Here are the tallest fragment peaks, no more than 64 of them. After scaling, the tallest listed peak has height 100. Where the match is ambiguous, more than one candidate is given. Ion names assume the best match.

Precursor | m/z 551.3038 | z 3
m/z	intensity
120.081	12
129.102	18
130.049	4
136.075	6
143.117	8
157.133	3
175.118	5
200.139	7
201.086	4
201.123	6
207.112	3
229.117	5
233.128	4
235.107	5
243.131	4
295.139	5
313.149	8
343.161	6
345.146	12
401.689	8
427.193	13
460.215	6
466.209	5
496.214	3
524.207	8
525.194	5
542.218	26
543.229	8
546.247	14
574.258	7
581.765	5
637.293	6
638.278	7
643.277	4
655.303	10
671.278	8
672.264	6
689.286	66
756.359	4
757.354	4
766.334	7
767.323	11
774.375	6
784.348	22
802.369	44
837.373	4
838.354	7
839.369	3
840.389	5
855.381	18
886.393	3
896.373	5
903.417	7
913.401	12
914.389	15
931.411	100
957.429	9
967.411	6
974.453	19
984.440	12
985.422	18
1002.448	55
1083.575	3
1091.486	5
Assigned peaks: 1083.58 = y10+; 343.16 = b3+; 129.10 = a1+; 200.14 = a2+
Likeliest peptide: [Carbamidomethyl]-VADLLVSDVHITANK, very low, 25% / something else, medium, 75%
Measured neutral mass: 1650.890 Da

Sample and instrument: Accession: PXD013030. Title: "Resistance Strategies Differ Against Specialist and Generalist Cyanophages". Experimental condition: organism: Synechococcus; treatment: cyanophage infection. The protease used was trypsin. Which instrument and fragmentation? Q Exactive and HCD.